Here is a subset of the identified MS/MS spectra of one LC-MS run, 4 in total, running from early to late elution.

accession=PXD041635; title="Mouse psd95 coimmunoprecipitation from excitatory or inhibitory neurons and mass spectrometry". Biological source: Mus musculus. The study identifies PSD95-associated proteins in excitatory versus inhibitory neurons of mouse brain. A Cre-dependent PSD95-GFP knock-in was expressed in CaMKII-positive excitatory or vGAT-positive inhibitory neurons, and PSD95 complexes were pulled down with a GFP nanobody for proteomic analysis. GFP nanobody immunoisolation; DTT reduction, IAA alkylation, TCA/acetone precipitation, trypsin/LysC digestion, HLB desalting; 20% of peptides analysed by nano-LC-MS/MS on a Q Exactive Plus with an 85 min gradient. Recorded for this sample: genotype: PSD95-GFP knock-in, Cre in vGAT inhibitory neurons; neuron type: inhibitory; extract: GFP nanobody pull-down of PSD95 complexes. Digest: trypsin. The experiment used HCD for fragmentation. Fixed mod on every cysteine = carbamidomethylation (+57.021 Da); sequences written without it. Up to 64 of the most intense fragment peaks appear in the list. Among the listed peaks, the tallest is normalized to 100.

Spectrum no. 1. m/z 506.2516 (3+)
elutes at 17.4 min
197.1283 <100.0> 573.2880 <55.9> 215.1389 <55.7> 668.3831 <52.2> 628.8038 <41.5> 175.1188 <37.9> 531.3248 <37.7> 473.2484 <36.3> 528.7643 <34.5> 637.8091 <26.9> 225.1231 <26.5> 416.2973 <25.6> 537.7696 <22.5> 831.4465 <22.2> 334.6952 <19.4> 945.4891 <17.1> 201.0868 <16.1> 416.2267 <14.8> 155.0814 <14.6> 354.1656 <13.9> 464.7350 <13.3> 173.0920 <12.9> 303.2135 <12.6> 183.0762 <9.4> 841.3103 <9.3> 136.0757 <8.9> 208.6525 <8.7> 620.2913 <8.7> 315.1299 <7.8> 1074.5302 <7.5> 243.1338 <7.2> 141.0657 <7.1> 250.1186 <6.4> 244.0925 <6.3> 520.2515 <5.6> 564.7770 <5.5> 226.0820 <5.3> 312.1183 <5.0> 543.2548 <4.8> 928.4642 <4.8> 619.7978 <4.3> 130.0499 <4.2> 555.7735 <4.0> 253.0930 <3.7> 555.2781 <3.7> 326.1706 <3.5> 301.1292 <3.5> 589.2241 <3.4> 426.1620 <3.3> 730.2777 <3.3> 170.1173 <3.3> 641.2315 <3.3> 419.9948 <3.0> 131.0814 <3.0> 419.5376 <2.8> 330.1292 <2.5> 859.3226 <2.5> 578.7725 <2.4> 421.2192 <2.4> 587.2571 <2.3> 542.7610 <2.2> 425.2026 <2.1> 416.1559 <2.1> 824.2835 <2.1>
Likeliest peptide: ELEAENYHDIKR, 99%
Protein's organism: Mus musculus | Order not fixed by the main ion series: E1-L2
Fragment matches:
136.08: Imm-Y
173.09: internal EA-CO
175.12: y1
183.08: internal EA-H2O
201.09: internal EA
208.65: y3^2
215.14: a2
225.12: b2-H2O
226.08: internal EN-H2O
243.13: b2
244.09: internal EN
253.09: internal HD
301.13: internal YH
303.21: y2
312.12: internal EAE-H2O
315.13: internal AEN
330.13: internal EAE
334.70: y5^2
354.17: b3-H2O
416.16: internal YHD
416.23: y6^2
416.30: y3
425.20: b4-H2O
464.74: y7-NH3^2
473.25: y7^2
528.76: y8-H2O^2
531.32: y4
537.77: y8^2
564.78: y9-NH3^2
573.29: y9^2
628.80: y10-H2O^2
637.81: y10^2
668.38: y5
831.45: y6
928.46: y7-NH3
945.49: y7
1074.53: y8

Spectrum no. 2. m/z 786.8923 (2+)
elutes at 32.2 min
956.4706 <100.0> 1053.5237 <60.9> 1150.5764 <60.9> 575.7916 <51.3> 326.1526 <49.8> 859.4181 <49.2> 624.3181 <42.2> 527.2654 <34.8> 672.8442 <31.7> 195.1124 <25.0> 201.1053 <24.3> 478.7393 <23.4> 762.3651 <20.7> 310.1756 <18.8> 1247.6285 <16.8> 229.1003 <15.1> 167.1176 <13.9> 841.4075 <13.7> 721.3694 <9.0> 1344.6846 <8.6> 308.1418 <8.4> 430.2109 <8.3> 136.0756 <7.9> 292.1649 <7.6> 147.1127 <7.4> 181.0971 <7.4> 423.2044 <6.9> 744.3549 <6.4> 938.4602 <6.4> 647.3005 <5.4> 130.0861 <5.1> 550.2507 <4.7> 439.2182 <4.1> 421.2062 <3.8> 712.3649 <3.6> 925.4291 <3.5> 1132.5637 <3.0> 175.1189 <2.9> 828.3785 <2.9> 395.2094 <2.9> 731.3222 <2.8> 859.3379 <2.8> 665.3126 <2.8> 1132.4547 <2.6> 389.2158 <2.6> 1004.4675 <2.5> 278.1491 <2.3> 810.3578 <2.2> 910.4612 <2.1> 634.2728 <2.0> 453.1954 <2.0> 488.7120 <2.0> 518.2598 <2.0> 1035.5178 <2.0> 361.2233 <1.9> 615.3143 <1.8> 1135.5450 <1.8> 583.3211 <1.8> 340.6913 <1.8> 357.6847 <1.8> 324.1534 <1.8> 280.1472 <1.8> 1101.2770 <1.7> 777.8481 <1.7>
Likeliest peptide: MPPPPPPPPPEEYK, 99%
Protein's organism: Mus musculus | Order not fixed by the main ion series: P10-E11
Fragment matches:
130.09: y1-NH3
136.08: Imm-Y
147.11: y1
167.12: internal PP-CO
195.11: internal PP
201.11: a2
229.10: b2
292.16: y2-H2O
308.14: b3-H2O
310.18: y2
324.15: internal PPE
326.15: b3
389.22: internal PPPP
395.21: a4
421.21: y3-H2O
423.20: b4
430.21: y7^2
439.22: y3
453.20: internal PPEE
478.74: y8^2
518.26: y9-H2O^2
527.27: y9^2
550.25: y4-H2O
575.79: y10^2
583.32: internal PPPPPP
615.31: y11-H2O^2
624.32: y11^2
647.30: y5-H2O
665.31: y5
672.84: y12^2
712.36: y13-H2O^2
721.37: y13^2
744.35: y6-H2O
762.37: y6
841.41: y7-H2O
859.42: y7
938.46: y8-H2O
956.47: y8
1035.52: y9-H2O
1053.52: y9
1132.56: y10-H2O
1150.58: y10
1247.63: y11
1344.68: y12

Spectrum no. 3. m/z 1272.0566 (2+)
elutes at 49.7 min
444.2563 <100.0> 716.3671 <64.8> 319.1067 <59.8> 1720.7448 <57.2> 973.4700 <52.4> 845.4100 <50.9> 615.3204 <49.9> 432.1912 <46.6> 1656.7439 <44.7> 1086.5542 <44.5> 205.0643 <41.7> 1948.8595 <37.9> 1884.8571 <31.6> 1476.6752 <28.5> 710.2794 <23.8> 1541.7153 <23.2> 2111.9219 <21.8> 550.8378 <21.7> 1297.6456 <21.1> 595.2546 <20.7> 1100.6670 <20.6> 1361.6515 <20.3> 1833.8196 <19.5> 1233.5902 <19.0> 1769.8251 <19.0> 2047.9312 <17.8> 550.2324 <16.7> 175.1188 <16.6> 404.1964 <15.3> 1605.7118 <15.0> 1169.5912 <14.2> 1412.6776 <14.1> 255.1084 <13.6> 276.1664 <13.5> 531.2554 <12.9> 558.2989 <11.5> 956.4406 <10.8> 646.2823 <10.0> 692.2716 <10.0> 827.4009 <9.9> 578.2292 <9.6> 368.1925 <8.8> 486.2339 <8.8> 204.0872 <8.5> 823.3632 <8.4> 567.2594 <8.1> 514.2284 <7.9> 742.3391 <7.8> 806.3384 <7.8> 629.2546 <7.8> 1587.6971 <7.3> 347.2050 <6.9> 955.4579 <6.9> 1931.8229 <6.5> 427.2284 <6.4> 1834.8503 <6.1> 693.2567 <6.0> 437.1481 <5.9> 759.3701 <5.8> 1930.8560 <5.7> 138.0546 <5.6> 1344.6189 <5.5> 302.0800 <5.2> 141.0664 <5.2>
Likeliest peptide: M(ox)GNLYDIDEDQM(ox)LQETGNPATR, 99%
Protein's organism: Mus musculus | Order not fixed by the main ion series: M1-G2
Fragment matches:
141.07: b2-CH4SO
175.12: y1
205.06: b2
255.11: b3-CH4SO
276.17: y2
302.08: b3-NH3
319.11: b3
347.21: y3
368.19: b4-CH4SO
404.20: a4
427.23: y4-NH3
432.19: b4
444.26: y4
531.26: b5-CH4SO
558.30: y5
567.26: a5
578.23: b5-NH3
595.25: b5
615.32: y6
646.28: b6-CH4SO
692.27: b6-H2O
693.26: b6-NH3
710.28: b6
716.37: y7
759.37: b7-CH4SO
806.34: b7-NH3
823.36: b7
827.40: y8-H2O
845.41: y8
955.46: y9-H2O
956.44: y9-NH3
973.47: y9
1086.55: y10
1169.59: y11-CH4SO
1233.59: y11
1297.65: y12-CH4SO
1344.62: y12-NH3
1361.65: y12
1412.68: y13-CH4SO
1476.68: y13
1541.72: y14-CH4SO
1587.70: y14-H2O
1605.71: y14
1656.74: y15-CH4SO
1720.74: y15
1769.83: y16-CH4SO
1833.82: y16
1884.86: y17-CH4SO
1930.86: y17-H2O
1931.82: y17-NH3
1948.86: y17
2047.93: y18-CH4SO
2111.92: y18

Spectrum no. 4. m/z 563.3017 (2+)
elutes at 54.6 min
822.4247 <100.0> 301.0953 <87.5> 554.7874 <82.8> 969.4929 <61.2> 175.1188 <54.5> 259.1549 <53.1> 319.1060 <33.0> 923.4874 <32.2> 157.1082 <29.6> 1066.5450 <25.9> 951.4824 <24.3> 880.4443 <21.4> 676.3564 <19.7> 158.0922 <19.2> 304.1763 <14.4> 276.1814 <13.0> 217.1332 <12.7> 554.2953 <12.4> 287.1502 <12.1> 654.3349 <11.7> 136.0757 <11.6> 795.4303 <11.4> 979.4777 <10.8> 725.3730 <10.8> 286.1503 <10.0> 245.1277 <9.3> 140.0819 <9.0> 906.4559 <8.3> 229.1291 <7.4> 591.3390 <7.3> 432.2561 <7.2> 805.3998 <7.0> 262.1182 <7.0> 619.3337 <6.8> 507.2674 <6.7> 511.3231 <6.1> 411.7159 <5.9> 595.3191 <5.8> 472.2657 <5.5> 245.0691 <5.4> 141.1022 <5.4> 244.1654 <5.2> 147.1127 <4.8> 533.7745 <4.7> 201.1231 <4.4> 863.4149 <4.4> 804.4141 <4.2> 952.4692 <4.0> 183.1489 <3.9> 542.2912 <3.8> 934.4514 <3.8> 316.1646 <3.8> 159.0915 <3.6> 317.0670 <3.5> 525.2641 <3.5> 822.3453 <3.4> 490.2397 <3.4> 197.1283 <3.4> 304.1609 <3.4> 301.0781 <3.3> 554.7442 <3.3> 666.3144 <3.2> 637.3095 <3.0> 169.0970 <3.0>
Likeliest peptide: RFPAFGFGAR, 99%
Protein's organism: Mus musculus | Order not fixed by the main ion series: F7-G8
Fragment matches:
141.10: internal PA-CO
157.11: y1-H2O
158.09: y1-NH3
169.10: internal PA
175.12: y1
217.13: internal FP-CO
229.13: y2-NH3
245.13: internal FP
262.12: internal GFG
276.18: a2
286.15: y3-NH3
287.15: b2-NH3
304.18: b2
316.16: internal FPA
411.72: y8^2
472.27: b4
490.24: y5-NH3
507.27: y5
554.30: parent-H2O^2
554.79: parent-NH3^2
591.34: a5
619.33: b5
637.31: y6-NH3
654.33: y6
676.36: b6
725.37: y7
822.42: y8
863.41: b8-NH3
880.44: b8
923.49: a9
934.45: b9-NH3
951.48: b9
952.47: y9-NH3
969.49: y9